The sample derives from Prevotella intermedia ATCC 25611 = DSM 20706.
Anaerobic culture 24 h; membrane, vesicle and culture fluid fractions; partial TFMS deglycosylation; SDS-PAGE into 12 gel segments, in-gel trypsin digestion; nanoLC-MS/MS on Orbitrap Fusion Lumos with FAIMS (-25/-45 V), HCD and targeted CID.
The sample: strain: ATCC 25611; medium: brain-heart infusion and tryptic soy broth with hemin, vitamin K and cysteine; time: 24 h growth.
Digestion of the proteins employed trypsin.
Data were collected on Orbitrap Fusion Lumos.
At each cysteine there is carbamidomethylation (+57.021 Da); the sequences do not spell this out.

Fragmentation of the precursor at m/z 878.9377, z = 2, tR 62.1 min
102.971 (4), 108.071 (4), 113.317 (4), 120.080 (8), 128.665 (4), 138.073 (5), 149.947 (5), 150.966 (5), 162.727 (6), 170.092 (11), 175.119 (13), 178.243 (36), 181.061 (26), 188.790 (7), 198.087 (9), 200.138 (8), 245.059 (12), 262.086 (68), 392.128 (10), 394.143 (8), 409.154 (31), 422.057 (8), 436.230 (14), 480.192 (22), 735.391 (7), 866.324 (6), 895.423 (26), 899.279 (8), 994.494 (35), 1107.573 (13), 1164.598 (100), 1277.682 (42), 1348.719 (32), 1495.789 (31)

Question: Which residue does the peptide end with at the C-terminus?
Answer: R, arginine.

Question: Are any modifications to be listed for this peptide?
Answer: Yes. Modification(s): oxidation on M2.

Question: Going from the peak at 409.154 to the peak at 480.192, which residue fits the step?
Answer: For a gap of 71.038, the match is alanine (A), with residue mass 71.037.

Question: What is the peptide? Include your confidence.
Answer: NM[Oxidation]FALGLVCWLFNR
Match probability: 99%

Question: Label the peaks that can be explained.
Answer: {"immonium F": 120.080, "y1+": 175.119, "b2-CH4SO+": 198.087, "b2-NH3+": 245.059, "b2+": 262.086, "b3-NH3+": 392.128, "b3+": 409.154, "y3+": 436.230, "b4+": 480.192, "y5+": 735.391, "y6+": 895.423, "y7+": 994.494, "y8+": 1107.573, "y9+": 1164.598, "y10+": 1277.682, "y11+": 1348.719, "y12+": 1495.789}

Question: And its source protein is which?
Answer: 2-oxoacid:acceptor oxidoreductase subunit alpha (CTM58_07065, A0A2D3L691), residues 167 to 180; it is shared, with other genes numbering 12.

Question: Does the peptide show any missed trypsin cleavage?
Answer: No.

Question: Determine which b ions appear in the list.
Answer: b2, b3 and b4.

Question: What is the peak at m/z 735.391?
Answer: The m/z 735.391 peak is y5+, meaning the last 5 residues (WLFNR), charge 1+.